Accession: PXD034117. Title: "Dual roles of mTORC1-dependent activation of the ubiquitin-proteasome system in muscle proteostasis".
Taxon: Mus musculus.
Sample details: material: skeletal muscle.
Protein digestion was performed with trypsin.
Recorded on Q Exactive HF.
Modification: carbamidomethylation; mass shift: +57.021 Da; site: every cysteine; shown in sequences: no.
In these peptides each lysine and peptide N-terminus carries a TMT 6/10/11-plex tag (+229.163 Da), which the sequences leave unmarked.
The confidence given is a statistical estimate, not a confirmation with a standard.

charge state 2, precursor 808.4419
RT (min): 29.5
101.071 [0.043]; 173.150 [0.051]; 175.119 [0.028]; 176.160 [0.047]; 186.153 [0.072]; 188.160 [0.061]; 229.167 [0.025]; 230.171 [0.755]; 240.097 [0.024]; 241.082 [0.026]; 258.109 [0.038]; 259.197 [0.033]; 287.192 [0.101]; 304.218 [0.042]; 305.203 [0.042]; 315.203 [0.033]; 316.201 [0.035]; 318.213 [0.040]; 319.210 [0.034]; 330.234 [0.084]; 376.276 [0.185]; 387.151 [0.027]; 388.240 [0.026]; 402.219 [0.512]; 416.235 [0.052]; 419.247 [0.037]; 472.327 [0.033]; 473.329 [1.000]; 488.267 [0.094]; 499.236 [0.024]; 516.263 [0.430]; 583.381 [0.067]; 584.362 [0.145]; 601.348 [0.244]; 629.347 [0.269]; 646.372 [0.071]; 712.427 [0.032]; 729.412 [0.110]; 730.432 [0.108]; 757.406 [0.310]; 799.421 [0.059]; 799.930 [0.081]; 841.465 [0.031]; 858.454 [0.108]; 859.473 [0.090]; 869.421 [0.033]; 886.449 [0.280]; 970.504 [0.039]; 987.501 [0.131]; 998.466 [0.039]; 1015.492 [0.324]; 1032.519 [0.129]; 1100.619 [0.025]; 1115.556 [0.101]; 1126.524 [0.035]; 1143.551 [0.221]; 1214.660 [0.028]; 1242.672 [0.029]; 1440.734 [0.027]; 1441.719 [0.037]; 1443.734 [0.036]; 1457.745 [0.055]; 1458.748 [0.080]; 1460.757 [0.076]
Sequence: GDNLQEEQPK (secure, 99%)
Modifications: only the fixed ones
Molecular formula: C63[13C]8H116N16[15N]2O24
Theoretical neutral mass: 1614.8619 Da
Precursor mass error: +4.5 ppm
Backbone bonds with an ion: 9 of 9
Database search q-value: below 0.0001
Protein match: Xin actin-binding repeat-containing protein 1 (Xirp1, O70373)
Residues: 751-760
Protein's organism: Mus musculus
Residues whose order the peaks leave open: none
Identified fragments:
376.276  y1+
473.329  y2+
730.432  y4+
859.473  y5+
1100.619  y7+
1214.660  y8+
287.192  b1+
402.219  b2+
516.263  b3+
629.347  b4+
757.406  b5+
886.449  b6+
1015.492  b7+
1143.551  b8+
583.381  y3-H2O+
584.362  y3-NH3+
712.427  y4-H2O+
841.465  y5-H2O+
970.504  y6-NH3+
499.236  b3-NH3+
869.421  b6-NH3+
998.466  b7-NH3+
1126.524  b8-NH3+
259.197  a1+
488.267  a3+
601.348  a4+
729.412  a5+
858.454  a6+
987.501  a7+
1115.556  a8+
799.930  precursor-NH3++
240.097  int. QE-H2O
258.109  int. QE
387.151  int. QEE
101.071  immonium Q
230.171  whole tag